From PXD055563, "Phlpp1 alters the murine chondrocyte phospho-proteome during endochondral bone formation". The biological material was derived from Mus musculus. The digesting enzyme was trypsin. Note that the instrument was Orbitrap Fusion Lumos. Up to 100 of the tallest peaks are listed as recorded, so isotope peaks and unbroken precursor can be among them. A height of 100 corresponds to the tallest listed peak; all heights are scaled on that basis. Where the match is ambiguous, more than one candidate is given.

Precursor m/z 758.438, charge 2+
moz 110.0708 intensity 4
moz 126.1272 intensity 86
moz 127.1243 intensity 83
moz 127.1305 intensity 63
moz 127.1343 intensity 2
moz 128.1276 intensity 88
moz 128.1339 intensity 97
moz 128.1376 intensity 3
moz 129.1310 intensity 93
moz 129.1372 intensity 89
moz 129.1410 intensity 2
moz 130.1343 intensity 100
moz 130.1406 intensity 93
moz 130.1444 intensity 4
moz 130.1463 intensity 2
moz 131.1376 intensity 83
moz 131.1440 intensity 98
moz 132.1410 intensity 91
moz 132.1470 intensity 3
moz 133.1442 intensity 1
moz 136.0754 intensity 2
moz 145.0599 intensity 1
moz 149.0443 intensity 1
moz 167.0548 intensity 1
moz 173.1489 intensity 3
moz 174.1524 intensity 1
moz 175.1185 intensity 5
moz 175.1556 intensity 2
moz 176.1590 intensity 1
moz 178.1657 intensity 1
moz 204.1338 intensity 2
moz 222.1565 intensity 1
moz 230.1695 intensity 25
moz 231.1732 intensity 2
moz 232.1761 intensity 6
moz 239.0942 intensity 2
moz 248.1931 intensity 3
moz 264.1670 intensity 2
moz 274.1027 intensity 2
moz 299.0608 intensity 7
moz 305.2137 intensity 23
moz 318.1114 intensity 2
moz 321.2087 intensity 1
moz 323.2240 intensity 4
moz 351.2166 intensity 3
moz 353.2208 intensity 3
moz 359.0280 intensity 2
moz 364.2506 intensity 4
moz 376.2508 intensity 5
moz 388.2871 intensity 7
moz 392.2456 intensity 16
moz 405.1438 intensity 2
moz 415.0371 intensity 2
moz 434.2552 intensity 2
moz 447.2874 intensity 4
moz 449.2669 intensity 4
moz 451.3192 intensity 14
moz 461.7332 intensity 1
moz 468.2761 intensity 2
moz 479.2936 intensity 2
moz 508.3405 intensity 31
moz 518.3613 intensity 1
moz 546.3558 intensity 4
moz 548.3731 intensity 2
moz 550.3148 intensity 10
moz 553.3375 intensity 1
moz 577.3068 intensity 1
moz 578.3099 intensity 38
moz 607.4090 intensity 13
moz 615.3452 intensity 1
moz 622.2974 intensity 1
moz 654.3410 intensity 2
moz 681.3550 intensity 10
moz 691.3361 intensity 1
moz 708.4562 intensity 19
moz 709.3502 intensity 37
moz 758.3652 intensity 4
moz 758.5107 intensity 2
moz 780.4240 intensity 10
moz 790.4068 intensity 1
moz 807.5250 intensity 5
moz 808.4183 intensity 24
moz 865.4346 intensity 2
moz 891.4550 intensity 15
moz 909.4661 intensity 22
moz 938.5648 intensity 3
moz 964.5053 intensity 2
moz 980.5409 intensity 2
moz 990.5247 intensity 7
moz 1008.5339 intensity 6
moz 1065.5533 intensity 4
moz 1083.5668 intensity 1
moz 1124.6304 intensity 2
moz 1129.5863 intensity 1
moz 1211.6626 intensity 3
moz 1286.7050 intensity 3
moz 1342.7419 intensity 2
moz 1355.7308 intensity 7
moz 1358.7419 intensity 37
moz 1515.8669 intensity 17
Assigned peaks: 126.13 (tag reporter) | 127.12 (tag reporter) | 127.13 (tag reporter) | 127.13 (tag reporter) | 128.13 (tag reporter) | 128.13 (tag reporter) | 128.14 (tag reporter) | 129.13 (tag reporter) | 129.14 (tag reporter) | 129.14 (tag reporter) | 130.13 (tag reporter) | 130.14 (tag reporter) | 130.14 (tag reporter) | 130.15 (tag reporter) | 131.14 (tag reporter) | 131.14 (tag reporter) | 132.14 (tag reporter) | 132.15 (tag reporter) | 133.14 (tag reporter) | 305.21 (whole tag) | 318.11 (GEM internal) | 364.25 (a1+) | 392.25 (b1+) | 449.27 (b2+) | 451.32 (y1+) | 508.34 (y2+) | 550.31 (a3+) | 578.31 (b3+) | 607.41 (y3+) | 681.36 (a4+) | 691.34 (b4-H2O+) | 708.46 (y4+) | 709.35 (b4+) | 780.42 (a5+) | 790.41 (b5-H2O+) | 807.53 (y5+) | 808.42 (b5+) | 891.46 (b6-H2O+) | 909.47 (b6+) | 938.56 (y6+) | 980.54 (a7+) | 990.52 (b7-H2O+) | 1008.53 (b7+) | 1065.55 (b8+) | 1124.63 (y8+) | 1515.87 (parent+)
Likeliest peptide: (tmtpro)-SGEMVTVGK(tmtpro)
Estimated confidence: 99%
Modifications: a TMTpro tag on the N-terminus and a TMTpro tag on K9
Elemental formula: C53[13C]14H116N12[15N]4O20S
Calculated monoisotopic mass: 1514.8624 Da
Bond coverage: 8 of 8
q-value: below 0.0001
Protein match: Transient receptor potential cation channel subfamily V member 4 (Trpv4, Q9EPK8)
Organism: Mus musculus
Observed mass: 1514.861 Da
Order not fixed by the main ion series: none